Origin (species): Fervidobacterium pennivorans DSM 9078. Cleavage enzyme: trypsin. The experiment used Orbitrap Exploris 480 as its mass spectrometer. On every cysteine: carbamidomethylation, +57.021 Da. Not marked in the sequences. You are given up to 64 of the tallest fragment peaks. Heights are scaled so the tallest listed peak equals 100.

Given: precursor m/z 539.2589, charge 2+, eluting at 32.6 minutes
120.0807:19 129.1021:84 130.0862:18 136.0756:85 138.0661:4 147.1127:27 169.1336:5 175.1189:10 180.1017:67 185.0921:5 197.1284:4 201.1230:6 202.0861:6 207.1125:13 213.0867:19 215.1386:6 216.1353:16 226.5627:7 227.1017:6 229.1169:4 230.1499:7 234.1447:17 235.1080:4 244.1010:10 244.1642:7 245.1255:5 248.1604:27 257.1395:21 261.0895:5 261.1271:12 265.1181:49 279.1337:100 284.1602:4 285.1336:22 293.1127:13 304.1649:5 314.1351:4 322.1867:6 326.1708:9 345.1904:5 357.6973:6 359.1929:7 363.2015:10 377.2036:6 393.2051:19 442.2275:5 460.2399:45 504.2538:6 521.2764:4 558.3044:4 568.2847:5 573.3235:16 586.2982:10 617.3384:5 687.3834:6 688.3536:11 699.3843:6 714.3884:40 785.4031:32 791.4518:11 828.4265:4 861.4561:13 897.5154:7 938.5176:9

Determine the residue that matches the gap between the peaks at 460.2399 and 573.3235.
A difference of 113.0836 is observed; it matches leucine or isoleucine (L/I), residue mass 113.0841.

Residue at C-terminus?
That is lysine (K).

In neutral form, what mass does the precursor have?
Take the m/z, subtract 1.00728, multiply what remains by 2, and you get 1076.503 Da.

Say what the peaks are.
y1 147.11
y2 234.14
y4 460.24
y5 573.32
y6 688.35
y7 785.40
y7(2+) 393.21
b2 293.11
y1-H2O 129.10
y1-NH3 130.09
y2-H2O 216.14
y4-H2O 442.23
a2 265.12
internal PES 314.14
internal PDI 326.17
immonium Y 136.08

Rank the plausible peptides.
YEPDIPESK - secure

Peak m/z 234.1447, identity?
It is y2 at m/z 234.1447: the last 2 residues (SK), charge 1+.